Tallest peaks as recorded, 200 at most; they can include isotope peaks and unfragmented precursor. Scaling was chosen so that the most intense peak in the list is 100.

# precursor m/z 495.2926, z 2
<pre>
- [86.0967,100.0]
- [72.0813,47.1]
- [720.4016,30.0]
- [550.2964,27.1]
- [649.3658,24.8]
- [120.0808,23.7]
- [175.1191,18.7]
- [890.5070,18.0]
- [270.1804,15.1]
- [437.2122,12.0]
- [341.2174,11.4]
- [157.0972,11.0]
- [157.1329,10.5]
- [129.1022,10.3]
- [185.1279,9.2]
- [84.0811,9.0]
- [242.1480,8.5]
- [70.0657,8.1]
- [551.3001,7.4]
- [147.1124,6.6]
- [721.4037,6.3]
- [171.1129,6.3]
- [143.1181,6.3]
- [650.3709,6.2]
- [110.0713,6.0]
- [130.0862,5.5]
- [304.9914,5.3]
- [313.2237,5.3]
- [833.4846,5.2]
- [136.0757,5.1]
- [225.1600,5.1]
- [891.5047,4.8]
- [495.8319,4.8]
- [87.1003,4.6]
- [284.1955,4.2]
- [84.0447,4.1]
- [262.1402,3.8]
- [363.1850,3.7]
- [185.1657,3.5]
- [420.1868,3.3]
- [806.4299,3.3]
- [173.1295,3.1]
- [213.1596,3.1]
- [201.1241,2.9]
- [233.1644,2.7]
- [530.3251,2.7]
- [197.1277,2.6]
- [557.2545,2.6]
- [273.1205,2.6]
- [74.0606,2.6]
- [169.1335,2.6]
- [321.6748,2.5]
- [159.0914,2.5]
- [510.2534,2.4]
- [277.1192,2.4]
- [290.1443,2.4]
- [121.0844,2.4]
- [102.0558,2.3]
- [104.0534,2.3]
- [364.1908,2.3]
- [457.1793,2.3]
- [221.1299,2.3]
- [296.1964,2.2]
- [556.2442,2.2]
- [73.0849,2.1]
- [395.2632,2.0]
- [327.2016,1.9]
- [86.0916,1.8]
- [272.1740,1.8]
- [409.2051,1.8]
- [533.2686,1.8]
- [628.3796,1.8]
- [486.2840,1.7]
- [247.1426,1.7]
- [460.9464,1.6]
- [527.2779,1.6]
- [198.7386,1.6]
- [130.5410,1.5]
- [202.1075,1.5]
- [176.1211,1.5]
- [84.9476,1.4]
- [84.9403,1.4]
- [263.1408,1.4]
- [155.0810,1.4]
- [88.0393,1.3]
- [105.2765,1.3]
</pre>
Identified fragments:
m/z 175.1191: y1
m/z 290.1443: y2
m/z 437.2122: y3
m/z 550.2964: y4
m/z 649.3658: y5
m/z 720.4016: y6
m/z 833.4846: y7
m/z 890.5070: y8
m/z 157.0972: b2
m/z 270.1804: b3
m/z 341.2174: b4
m/z 273.1205: y2-NH3
m/z 420.1868: y3-NH3
m/z 533.2686: y4-NH3
m/z 129.1022: a2
m/z 313.2237: a4
m/z 486.2840: precursor-H2O^2
m/z 143.1181: GL-CO internal
m/z 157.1329: LA-CO internal
m/z 171.1129: GL internal
m/z 185.1279: LA internal
m/z 185.1657: VL-CO internal
m/z 213.1596: VL internal
m/z 242.1480: GLA internal
m/z 284.1955: LAV internal
m/z 72.0813: imm V
m/z 86.0967: imm L/I
m/z 88.0393: imm D
m/z 120.0808: imm F
m/z 73.0849: imm V iso1
m/z 87.1003: imm L/I iso1
m/z 121.0844: imm F iso1
m/z 176.1211: y1 iso1
m/z 551.3001: y4 iso1
m/z 650.3709: y5 iso1
m/z 721.4037: y6 iso1
m/z 891.5047: y8 iso1
Candidates, best first:
* VGLAVLFDR	confident, 99%
Chemical formula: C46H76N12O12; Theoretical neutral mass: 988.5706 Da; Error: +0.1 ppm; Share of listed intensity explained: 76%; Cleavages seen: 8 of 8; Measured neutral mass: 988.571 Da; Stretches of unproven order: none

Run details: Proteins were cut into peptides with trypsin. These are HCD spectra acquired on Q Exactive HF-X.